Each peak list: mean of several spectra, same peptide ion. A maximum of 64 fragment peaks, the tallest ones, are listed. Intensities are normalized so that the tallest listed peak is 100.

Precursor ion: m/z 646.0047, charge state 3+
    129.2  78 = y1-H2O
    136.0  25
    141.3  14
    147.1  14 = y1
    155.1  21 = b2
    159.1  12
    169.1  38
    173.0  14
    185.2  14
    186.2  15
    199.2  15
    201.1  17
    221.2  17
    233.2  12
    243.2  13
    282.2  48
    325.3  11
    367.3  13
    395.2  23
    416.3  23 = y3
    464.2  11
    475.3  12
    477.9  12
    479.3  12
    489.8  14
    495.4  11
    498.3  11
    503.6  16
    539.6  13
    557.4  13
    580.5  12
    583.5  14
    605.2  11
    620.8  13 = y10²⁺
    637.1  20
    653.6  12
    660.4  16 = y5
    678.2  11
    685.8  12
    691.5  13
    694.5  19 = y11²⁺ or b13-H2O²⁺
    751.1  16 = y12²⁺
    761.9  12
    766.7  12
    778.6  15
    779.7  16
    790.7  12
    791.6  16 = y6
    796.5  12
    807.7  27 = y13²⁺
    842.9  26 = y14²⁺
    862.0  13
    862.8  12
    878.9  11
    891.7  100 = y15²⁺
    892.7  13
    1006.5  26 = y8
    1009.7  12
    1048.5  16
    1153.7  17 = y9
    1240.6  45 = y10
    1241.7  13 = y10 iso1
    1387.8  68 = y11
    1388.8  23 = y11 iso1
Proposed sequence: GPPALIFSFSQMEDRLK, probability 99%
PTMs: none | Intensity explained: 45% | Cleavages seen: 12 of 16

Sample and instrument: Taxonomy: Zea mays. The spectra were recorded with HCD fragmentation. Fragment m/z values are accurate only to about 0.5.